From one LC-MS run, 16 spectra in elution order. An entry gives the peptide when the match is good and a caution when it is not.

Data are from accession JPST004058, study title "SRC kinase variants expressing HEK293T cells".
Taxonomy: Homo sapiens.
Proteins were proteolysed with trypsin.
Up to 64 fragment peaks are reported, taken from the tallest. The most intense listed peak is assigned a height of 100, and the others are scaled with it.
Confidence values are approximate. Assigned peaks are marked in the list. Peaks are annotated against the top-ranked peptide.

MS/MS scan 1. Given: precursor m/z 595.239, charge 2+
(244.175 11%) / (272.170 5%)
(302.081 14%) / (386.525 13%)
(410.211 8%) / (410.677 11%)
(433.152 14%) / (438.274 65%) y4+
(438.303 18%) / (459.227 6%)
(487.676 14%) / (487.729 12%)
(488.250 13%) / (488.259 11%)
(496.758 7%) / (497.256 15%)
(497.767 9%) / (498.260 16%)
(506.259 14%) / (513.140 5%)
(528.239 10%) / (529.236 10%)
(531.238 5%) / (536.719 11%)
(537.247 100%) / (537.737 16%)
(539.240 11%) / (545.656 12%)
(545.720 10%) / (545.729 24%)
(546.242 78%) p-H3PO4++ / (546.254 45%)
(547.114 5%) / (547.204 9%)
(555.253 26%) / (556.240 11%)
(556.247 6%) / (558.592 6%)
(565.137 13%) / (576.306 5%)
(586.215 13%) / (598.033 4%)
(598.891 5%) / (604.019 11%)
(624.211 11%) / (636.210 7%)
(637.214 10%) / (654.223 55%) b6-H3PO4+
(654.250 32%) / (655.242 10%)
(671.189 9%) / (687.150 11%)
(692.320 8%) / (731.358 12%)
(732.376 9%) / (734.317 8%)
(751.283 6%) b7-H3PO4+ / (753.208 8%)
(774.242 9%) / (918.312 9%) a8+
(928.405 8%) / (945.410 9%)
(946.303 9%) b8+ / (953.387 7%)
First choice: S[Phospho]RSSSS[Phospho]PPPK (confidence 35%); or SRS[Phospho]SSS[Phospho]PPPK (confidence 15%); or SRSS[Phospho]SS[Phospho]PPPK (confidence 10%); or SRSSS[Phospho]S[Phospho]PPPK (confidence 10%); or something else (confidence 30%)
Too few site-determining ions to place the modification firmly.

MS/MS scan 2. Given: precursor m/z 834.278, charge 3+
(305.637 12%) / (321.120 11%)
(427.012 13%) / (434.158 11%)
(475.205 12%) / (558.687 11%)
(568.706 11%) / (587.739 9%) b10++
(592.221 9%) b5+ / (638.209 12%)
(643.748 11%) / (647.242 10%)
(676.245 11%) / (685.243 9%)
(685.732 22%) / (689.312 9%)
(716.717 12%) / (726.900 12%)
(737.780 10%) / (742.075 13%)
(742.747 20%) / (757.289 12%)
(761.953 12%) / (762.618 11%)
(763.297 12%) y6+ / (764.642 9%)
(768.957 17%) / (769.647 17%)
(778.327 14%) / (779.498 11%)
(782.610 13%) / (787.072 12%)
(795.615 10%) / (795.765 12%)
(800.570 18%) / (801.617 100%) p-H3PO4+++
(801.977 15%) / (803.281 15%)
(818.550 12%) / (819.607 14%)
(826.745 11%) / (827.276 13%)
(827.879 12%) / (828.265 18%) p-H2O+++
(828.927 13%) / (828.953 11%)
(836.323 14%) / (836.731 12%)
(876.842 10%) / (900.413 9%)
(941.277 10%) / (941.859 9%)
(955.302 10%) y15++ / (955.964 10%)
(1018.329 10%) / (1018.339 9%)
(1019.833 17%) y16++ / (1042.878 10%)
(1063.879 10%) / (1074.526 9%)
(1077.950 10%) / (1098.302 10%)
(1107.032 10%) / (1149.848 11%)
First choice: GFEEEHKDSDDDS[Phospho]S[Phospho]DDEQEK (confidence 25%); or GFEEEHKDS[Phospho]DDDSS[Phospho]DDEQEK (confidence 20%); or GFEEEHKDS[Phospho]DDDS[Phospho]SDDEQEK (confidence 15%); or something else (confidence 40%)
Too few site-determining ions to place the modification firmly.

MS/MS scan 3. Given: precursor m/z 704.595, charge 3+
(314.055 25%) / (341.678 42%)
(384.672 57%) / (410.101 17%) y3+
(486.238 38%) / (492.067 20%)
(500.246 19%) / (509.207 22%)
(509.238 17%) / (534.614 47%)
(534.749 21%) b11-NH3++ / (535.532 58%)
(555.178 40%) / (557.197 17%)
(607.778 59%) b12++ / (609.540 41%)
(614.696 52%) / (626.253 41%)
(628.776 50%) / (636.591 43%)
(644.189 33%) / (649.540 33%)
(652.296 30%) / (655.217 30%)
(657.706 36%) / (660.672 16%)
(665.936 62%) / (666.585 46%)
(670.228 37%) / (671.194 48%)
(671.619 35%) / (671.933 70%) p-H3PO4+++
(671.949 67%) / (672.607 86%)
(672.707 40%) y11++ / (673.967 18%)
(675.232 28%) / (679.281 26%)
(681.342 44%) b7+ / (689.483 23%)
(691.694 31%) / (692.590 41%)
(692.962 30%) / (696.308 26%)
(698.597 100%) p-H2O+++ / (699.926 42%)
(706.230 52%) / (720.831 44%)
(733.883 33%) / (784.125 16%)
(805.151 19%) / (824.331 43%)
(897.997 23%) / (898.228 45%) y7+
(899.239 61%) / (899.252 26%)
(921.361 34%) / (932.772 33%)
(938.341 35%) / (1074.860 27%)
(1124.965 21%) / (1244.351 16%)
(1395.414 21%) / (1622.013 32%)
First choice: RGGHSSVSTESESSS[Phospho]FHS[Phospho]S (confidence 25%); or RGGHSSVSTESESS[Phospho]S[Phospho]FHSS (confidence 10%); or RGGHSSVSTESESS[Phospho]SFHS[Phospho]S (confidence 5%); or RGGHSSVSTESES[Phospho]SS[Phospho]FHSS (confidence 5%); or something else (confidence 55%)
Too few site-determining ions to place the modification firmly.

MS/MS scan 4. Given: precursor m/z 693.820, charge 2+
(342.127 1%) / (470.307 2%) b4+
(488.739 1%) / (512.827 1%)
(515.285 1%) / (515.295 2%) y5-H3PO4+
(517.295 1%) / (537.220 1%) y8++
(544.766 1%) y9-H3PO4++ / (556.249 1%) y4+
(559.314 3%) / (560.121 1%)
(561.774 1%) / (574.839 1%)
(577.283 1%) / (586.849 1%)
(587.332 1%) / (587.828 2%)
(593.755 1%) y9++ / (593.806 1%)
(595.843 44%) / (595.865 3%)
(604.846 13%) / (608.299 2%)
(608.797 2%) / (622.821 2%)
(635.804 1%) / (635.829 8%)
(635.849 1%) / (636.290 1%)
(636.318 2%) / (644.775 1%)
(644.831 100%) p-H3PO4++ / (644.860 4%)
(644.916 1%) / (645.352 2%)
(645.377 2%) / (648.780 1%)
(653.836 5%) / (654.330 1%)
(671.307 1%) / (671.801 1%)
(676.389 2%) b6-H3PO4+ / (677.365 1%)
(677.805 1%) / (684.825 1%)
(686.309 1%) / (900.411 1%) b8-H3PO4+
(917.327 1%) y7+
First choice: TVLRHS[Phospho]GS[Phospho]LTR (confidence 85%); or TVLRHS[Phospho]GSLT[Phospho]R (confidence 15%)
Too few site-determining ions to place the modification firmly.

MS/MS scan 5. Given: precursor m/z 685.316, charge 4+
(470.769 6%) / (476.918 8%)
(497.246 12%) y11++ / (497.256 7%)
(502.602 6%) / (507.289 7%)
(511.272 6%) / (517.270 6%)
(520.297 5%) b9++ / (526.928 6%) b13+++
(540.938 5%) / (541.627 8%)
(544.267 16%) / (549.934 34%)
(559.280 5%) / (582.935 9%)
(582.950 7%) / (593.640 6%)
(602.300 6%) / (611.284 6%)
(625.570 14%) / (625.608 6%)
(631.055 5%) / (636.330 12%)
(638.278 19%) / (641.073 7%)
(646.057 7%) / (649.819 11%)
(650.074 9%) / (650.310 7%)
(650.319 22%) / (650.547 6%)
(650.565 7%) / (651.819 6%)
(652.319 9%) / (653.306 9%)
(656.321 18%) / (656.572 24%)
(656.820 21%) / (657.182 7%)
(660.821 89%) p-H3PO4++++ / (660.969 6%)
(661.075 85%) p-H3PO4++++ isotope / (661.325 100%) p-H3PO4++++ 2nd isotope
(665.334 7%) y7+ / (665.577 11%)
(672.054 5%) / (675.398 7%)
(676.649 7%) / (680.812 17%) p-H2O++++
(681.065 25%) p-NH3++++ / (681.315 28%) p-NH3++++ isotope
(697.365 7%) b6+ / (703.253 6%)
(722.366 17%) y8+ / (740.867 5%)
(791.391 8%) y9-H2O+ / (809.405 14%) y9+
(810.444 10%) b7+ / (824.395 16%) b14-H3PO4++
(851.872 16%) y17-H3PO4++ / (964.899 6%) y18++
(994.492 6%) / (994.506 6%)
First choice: ERPVQSLKTS[Phospho]RDTS[Phospho]PSSGSAVSSSK (confidence 50%); or ERPVQSLKTSRDT[Phospho]S[Phospho]PSSGSAVSSSK (confidence 15%); or ERPVQSLKT[Phospho]SRDTS[Phospho]PSSGSAVSSSK (confidence 10%); or ERPVQSLKTS[Phospho]RDT[Phospho]SPSSGSAVSSSK (confidence 5%); or something else (confidence 20%)
Too few site-determining ions to place the modification firmly.

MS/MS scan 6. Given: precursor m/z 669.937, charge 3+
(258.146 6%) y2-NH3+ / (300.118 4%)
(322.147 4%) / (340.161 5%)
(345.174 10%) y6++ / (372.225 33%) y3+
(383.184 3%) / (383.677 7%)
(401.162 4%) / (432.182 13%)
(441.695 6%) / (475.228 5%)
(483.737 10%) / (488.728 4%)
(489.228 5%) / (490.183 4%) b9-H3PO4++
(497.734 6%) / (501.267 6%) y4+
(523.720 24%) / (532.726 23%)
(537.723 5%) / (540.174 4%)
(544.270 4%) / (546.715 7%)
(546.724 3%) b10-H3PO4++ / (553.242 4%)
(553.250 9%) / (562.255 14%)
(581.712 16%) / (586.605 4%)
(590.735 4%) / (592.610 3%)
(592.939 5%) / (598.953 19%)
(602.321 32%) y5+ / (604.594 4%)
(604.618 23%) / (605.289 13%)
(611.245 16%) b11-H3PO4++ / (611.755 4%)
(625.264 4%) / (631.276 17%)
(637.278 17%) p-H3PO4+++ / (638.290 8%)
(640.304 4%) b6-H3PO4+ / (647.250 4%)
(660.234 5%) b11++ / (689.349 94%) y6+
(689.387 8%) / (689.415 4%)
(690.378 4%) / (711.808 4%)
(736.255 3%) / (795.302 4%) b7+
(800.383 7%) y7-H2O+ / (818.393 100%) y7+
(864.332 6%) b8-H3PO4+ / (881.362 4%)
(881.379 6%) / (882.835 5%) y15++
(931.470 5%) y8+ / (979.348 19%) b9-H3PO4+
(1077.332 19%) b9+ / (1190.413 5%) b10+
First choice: SRPTS[Phospho]EGS[Phospho]DIESTEPQK (confidence 50%); or SRPT[Phospho]SEGS[Phospho]DIESTEPQK (confidence 25%); or S[Phospho]RPTSEGS[Phospho]DIESTEPQK (confidence 20%)
Too few site-determining ions to place the modification firmly.

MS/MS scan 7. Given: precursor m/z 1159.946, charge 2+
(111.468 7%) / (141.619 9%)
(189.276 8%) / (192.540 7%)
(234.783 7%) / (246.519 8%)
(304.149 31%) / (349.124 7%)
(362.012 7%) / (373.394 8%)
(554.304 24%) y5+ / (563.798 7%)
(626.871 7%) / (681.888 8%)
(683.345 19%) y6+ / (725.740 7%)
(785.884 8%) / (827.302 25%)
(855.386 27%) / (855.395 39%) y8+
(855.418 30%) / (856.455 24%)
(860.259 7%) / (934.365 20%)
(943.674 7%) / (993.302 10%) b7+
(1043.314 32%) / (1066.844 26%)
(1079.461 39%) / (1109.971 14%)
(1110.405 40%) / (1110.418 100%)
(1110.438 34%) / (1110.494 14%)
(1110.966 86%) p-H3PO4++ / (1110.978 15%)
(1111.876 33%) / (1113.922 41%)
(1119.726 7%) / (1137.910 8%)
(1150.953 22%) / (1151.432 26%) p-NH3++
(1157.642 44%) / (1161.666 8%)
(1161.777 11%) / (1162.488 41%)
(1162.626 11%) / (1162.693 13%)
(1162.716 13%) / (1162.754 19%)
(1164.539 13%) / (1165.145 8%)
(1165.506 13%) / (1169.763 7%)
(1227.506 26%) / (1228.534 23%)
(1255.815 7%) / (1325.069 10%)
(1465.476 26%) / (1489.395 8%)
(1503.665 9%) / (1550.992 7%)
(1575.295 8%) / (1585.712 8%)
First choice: M[Oxidation]REDY[Phospho]DSVEQDGDEPGPQR (confidence 65%); or M[Oxidation]REDYDS[Phospho]VEQDGDEPGPQR (confidence 25%)
Too few site-determining ions to place the modification firmly.

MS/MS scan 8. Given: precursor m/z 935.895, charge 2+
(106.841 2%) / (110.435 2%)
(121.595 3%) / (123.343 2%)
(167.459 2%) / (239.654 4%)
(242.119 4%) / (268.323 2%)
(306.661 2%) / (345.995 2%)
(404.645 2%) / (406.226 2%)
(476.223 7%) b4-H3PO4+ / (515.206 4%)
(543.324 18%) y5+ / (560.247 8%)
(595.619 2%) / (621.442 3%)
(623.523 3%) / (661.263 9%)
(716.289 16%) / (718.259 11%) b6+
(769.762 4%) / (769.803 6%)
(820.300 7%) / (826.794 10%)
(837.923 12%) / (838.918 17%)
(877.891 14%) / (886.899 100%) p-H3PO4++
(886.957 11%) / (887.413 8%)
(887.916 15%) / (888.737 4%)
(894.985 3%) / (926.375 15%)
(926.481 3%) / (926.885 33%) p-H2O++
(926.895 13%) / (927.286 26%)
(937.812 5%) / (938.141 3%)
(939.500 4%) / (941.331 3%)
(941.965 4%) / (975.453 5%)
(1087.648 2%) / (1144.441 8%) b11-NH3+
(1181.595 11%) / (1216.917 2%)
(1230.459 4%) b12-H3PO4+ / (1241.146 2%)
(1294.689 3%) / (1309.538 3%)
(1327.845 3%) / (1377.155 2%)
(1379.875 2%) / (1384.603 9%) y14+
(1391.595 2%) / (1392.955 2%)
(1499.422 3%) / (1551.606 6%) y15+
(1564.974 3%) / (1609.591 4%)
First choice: RYS[Phospho]SSGTPSSAS[Phospho]PALSR (confidence 30%); or RYSS[Phospho]SGTPSSAS[Phospho]PALSR (confidence 20%); or RYSSS[Phospho]GTPSSAS[Phospho]PALSR (confidence 5%); or something else (confidence 45%)
Too few site-determining ions to place the modification firmly.

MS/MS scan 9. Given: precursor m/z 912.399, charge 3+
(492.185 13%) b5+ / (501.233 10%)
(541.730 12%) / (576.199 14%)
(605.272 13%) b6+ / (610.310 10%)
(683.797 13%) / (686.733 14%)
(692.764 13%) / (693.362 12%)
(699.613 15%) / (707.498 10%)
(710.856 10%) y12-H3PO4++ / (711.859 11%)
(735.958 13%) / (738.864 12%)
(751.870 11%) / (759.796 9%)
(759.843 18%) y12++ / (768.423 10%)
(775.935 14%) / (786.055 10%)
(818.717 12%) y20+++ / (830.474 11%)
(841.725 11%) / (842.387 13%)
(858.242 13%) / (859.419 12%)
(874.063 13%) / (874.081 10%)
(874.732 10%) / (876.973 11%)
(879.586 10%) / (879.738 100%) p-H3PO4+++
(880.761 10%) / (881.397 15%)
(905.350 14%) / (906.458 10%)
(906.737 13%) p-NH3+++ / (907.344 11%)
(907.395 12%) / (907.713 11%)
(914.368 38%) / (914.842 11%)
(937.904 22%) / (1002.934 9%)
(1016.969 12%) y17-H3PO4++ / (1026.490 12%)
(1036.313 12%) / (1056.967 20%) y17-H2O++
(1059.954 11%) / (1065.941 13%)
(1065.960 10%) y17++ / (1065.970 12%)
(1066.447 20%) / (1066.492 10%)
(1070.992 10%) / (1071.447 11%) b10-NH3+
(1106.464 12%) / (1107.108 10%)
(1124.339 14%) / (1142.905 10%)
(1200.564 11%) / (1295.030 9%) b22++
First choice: GGS[Phospho]PIIQEPEEPSEHREESS[Phospho]PRK (confidence 40%); or GGS[Phospho]PIIQEPEEPS[Phospho]EHREESSPRK (confidence 10%); or GGS[Phospho]PIIQEPEEPSEHREES[Phospho]SPRK (confidence 10%); or something else (confidence 40%)
Too few site-determining ions to place the modification firmly.

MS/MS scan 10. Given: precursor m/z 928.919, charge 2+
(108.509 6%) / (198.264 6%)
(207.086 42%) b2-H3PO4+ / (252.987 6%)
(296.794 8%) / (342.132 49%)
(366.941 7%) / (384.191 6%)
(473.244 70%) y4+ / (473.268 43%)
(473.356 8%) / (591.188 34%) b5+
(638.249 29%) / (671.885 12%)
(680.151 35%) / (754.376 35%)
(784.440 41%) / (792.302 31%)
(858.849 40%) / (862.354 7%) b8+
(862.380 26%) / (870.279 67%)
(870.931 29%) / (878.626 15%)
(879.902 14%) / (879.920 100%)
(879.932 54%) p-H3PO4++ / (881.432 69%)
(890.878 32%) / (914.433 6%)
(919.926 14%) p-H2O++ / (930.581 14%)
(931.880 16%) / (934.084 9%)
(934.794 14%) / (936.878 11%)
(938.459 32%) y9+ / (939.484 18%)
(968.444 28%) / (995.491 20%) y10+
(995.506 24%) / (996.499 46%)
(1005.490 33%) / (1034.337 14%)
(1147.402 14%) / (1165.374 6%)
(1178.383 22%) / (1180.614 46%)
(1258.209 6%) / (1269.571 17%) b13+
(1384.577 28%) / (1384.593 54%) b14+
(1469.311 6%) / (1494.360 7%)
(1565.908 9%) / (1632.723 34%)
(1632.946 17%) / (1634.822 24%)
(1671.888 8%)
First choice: S[Phospho]HSQASLAGPGPVDPSNR (confidence 75%); or SHS[Phospho]QASLAGPGPVDPSNR (confidence 10%)
Too few site-determining ions to place the modification firmly.

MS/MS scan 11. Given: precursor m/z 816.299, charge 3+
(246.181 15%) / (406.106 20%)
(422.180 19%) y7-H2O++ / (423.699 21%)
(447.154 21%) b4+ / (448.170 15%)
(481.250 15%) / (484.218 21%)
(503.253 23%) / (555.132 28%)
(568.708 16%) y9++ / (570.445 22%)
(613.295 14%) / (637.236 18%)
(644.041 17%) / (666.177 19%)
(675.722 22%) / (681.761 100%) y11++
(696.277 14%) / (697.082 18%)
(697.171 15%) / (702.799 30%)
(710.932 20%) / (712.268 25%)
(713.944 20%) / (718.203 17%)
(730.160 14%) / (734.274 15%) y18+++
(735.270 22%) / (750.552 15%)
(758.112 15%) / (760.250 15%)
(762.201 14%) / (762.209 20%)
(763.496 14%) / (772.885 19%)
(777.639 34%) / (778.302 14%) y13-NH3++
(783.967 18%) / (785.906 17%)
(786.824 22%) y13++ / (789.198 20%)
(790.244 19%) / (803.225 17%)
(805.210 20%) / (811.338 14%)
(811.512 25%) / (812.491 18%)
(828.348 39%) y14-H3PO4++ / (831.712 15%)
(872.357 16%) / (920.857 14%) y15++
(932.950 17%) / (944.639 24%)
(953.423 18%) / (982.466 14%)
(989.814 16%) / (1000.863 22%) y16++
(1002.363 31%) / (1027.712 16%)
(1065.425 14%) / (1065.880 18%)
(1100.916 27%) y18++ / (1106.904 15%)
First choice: DMAEC[Carbamidomethyl]ST[Phospho]PLPEDC[Carbamidomethyl]S[Phospho]PTHSPR (confidence 45%); or DMAEC[Carbamidomethyl]ST[Phospho]PLPEDC[Carbamidomethyl]SPTHS[Phospho]PR (confidence 30%); or DMAEC[Carbamidomethyl]ST[Phospho]PLPEDC[Carbamidomethyl]SPT[Phospho]HSPR (confidence 5%); or something else (confidence 20%)
Too few site-determining ions to place the modification firmly.

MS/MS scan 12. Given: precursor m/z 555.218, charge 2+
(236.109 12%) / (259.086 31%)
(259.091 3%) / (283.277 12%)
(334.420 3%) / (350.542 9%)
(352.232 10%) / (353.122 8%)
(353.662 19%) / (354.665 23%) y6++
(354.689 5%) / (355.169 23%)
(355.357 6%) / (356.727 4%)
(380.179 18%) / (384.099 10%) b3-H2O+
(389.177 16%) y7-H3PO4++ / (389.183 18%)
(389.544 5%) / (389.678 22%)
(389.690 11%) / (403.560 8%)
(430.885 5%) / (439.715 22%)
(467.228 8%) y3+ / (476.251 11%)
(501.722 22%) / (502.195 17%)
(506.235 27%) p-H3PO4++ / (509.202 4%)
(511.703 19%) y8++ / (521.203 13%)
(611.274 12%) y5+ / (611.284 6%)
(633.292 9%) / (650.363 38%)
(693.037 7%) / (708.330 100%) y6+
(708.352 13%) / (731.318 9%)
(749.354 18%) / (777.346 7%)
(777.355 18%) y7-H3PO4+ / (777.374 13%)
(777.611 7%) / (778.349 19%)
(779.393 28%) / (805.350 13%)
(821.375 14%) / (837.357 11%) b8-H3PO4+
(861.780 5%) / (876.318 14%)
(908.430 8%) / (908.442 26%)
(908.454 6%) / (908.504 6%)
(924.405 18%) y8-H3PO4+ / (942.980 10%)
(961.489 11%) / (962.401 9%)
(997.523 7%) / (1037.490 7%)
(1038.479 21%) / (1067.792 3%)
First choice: SFS[Phospho]PGSYER (confidence 95%)

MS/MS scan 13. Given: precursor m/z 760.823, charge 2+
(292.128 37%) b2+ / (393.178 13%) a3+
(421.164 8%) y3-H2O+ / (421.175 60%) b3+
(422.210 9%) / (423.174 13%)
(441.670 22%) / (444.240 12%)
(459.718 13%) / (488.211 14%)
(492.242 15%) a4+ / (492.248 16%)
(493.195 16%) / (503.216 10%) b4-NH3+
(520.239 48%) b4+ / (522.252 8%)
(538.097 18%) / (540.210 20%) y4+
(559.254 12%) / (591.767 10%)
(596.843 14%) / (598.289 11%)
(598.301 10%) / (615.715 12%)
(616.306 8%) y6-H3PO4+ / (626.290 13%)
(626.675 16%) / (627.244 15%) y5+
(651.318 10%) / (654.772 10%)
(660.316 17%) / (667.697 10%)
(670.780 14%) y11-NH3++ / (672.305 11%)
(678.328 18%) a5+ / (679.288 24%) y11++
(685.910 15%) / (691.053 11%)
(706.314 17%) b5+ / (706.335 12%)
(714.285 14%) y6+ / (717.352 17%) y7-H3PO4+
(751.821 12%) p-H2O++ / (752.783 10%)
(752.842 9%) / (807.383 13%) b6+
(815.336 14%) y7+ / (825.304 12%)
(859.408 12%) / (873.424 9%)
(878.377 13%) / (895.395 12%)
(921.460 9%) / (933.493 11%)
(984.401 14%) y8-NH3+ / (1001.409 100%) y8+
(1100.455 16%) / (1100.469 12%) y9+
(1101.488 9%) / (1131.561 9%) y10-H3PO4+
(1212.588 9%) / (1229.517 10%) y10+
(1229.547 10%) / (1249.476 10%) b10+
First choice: YQEVWTSSTS[Phospho]PR (confidence 80%); or YQEVWTSST[Phospho]SPR (confidence 10%); or YQEVWTSS[Phospho]TSPR (confidence 5%)
Too few site-determining ions to place the modification firmly.

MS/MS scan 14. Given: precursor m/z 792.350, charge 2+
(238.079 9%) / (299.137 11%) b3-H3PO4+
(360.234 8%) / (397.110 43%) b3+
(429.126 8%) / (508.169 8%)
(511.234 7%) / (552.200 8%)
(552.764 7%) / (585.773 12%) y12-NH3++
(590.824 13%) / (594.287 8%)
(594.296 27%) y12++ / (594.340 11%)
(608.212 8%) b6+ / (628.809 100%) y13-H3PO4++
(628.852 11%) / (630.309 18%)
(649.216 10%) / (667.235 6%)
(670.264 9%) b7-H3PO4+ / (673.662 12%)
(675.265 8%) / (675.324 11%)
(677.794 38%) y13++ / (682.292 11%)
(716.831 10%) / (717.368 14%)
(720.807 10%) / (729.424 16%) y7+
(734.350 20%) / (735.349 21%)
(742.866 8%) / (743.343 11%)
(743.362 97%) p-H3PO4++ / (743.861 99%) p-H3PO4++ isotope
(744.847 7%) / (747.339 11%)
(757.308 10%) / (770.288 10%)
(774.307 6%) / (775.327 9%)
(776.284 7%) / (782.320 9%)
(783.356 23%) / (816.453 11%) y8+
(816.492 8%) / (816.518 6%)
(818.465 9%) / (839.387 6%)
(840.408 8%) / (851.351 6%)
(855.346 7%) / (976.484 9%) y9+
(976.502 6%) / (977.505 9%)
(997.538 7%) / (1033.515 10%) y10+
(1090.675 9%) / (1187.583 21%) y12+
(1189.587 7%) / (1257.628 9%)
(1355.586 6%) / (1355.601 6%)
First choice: TQS[Phospho]PGGC[Carbamidomethyl]SAEAVLAR (confidence 90%)

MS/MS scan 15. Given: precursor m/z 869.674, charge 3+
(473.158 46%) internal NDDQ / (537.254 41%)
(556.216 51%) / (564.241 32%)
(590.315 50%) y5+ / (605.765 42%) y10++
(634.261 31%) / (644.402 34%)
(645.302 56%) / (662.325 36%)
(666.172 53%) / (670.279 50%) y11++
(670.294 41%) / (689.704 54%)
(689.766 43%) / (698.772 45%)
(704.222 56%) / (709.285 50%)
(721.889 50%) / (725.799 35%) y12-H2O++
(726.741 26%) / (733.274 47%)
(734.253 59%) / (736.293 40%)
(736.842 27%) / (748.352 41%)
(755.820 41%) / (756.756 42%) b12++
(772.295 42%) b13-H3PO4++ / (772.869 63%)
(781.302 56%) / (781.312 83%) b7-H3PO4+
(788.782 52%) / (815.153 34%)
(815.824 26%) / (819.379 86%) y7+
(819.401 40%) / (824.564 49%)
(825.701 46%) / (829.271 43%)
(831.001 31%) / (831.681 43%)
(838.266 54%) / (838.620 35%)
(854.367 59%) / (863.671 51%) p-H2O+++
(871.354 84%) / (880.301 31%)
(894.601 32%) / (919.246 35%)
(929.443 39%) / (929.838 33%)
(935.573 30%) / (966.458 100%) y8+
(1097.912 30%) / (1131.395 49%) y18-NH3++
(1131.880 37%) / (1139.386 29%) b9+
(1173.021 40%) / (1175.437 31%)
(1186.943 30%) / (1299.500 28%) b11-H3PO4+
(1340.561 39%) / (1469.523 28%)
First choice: KLSSS[Phospho]S[Phospho]EPYEEDEFNDDQSIK (confidence 15%); or KLSS[Phospho]SS[Phospho]EPYEEDEFNDDQSIK (confidence 15%); or KLS[Phospho]SSS[Phospho]EPYEEDEFNDDQSIK (confidence 10%); or KLSS[Phospho]S[Phospho]SEPYEEDEFNDDQSIK (confidence 10%); or something else (confidence 50%)
Too few site-determining ions to place the modification firmly.

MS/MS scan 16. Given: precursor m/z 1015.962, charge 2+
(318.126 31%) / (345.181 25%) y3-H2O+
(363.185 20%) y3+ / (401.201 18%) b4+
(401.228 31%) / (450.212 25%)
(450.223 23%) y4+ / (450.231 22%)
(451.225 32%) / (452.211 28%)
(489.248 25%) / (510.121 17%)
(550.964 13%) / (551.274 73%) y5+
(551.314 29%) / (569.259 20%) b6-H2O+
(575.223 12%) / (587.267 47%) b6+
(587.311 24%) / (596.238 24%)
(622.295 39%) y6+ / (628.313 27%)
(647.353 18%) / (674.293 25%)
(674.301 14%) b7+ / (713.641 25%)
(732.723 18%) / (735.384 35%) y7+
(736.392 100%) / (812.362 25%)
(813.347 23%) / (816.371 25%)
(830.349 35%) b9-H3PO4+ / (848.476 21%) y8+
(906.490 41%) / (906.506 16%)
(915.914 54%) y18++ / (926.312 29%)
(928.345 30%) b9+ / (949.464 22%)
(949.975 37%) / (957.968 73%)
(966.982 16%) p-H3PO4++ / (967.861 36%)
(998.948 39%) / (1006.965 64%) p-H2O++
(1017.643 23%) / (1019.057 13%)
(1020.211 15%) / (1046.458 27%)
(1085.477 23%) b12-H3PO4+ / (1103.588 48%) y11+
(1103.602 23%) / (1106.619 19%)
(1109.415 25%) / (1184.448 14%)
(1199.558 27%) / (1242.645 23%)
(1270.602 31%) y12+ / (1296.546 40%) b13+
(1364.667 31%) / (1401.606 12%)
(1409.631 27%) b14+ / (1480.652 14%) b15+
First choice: VTAEADSSS[Phospho]PTGILATSESK (confidence 90%); or VTAEADSS[Phospho]SPTGILATSESK (confidence 10%)
Too few site-determining ions to place the modification firmly.